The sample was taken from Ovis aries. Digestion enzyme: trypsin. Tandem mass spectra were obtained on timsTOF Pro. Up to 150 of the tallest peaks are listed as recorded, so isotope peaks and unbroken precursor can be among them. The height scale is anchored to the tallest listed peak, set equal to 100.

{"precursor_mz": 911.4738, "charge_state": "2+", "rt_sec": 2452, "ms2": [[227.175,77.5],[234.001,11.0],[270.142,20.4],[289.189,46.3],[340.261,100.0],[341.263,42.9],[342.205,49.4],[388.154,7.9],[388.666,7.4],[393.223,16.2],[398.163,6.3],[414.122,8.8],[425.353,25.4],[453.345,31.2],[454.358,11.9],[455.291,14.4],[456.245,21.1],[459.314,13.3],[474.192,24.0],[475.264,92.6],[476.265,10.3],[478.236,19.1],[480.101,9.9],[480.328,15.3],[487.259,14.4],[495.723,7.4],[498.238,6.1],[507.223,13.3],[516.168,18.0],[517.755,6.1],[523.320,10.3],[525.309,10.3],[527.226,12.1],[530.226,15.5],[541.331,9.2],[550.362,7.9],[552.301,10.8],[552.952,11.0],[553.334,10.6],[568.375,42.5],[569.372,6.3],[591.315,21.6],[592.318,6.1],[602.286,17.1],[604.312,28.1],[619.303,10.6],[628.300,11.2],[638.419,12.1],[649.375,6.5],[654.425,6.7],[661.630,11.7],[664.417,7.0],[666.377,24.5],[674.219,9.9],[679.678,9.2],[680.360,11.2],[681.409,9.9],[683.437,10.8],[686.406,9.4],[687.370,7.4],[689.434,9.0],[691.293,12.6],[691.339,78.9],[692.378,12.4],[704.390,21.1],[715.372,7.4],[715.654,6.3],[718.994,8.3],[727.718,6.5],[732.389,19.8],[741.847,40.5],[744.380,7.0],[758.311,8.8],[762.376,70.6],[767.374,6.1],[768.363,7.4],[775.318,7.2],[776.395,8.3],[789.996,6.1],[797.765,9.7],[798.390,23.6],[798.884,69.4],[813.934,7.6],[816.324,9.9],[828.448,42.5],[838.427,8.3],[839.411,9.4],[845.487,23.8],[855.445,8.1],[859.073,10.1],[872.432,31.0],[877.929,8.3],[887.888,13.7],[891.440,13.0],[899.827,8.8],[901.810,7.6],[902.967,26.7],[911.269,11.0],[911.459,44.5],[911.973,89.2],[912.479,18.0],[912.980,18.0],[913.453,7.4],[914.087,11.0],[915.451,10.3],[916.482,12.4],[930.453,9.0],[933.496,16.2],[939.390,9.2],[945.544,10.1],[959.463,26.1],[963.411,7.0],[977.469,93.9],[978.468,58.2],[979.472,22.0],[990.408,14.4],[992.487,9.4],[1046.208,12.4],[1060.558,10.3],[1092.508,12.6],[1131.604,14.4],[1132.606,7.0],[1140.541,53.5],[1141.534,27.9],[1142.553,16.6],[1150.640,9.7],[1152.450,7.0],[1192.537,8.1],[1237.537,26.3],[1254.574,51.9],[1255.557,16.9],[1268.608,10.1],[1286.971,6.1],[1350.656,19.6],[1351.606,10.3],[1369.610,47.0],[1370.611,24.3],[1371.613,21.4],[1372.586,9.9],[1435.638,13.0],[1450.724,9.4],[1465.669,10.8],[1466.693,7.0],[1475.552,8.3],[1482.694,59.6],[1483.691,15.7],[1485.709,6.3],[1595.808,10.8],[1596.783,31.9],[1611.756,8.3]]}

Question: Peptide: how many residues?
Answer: 16 residues.

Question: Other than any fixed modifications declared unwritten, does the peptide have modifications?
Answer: No, none to report.

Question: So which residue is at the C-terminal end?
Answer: It is lysine (K).

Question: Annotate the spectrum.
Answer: 289.189: y3 +AAK; 475.264: y4 +W; 604.312: y5 +E; 691.339: y6 +S; 762.376: y7 +A; 977.469: y9 +SQ; 1140.541: y10 +Y; 1254.574: y11 +N; 1369.610: y12 +D; 1482.694: y13 +L; 741.847: y13 2+; 798.390: y14 2+ +I; 227.175: b2 +LI; 340.261: b3 +I; 453.345: b4 +L; 568.375: b5 +D; 845.487: b7 +NY; 1060.558: b9 +SQ; 1131.604: b10 +A; 744.380: y7-H2O; 872.432: y8-H2O; 959.463: y9-H2O; 1237.537: y11-NH3; 1351.606: y12-H2O; 1465.669: y13-NH3; 550.362: b5-H2O; 828.448: b7-NH3; 902.967: parent-NH3 2+; 342.205: internal-ILD; 456.245: internal-ILDN; 341.263: b3 isotope; 476.265: y4 isotope; 978.468: y9 isotope; 979.472: y9 2nd isotope; 1132.606: b10 isotope; 1370.611: y12 isotope; 1371.613: y12 2nd isotope; 1483.691: y13 isotope

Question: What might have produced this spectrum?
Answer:
- LIILDNYSQASEWAAK - 99%

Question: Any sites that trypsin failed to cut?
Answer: No missed cleavages.

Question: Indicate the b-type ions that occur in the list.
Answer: b2, b3, b4, b5, b7, b9 and b10.